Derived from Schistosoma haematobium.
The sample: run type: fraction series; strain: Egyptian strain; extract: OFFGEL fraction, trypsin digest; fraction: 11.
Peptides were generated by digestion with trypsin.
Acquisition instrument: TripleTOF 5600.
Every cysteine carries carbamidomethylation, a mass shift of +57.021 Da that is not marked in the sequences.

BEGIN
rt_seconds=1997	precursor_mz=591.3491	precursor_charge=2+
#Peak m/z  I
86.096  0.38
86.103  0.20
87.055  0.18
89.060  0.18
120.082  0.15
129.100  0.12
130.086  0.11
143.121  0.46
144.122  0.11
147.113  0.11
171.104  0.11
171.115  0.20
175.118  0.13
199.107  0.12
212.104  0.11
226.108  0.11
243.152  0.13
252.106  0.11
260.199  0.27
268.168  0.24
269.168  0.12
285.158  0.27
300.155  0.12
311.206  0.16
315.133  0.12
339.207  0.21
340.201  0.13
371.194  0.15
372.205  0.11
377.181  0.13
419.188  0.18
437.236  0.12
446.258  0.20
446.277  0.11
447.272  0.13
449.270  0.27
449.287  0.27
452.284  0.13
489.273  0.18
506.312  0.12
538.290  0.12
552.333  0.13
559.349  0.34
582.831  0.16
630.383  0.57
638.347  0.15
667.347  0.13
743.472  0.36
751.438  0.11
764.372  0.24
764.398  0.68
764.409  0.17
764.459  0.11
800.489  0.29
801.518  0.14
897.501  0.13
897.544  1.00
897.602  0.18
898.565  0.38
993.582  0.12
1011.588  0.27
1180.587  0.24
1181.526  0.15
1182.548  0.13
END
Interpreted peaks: y1 +K 147.113, y2 +I 260.199, y4 +GE 446.258, y5 +I 559.349, y6 +A 630.383, y7 +L 743.472, y8 +G 800.489, y9 +P 897.544, y9(2+) 449.270, y10 +N 1011.588, b2 +GL 171.115, b3 +N 285.158, y1-NH3 130.086, y10-H2O 993.582, a2 143.121, p-NH3(2+) 582.831, internal NP 212.104, internal PGL 268.168, internal IGE 300.155, internal PGLA 339.207, internal AIGE 371.194, immonium L/I 86.096, immonium N 87.055
Candidate: GLNPGLAIGEIK
Assignment confidence: confident
Elemental formula: C53H92N14O16; Calculated mass: 1180.6816 Da; Precursor mass error: +1.8 ppm; Matched intensity: 49%; Bond coverage: 9 of 11; Neutral mass: 1180.684 Da; Order not shown by the fragments: G1-L2, G9-E10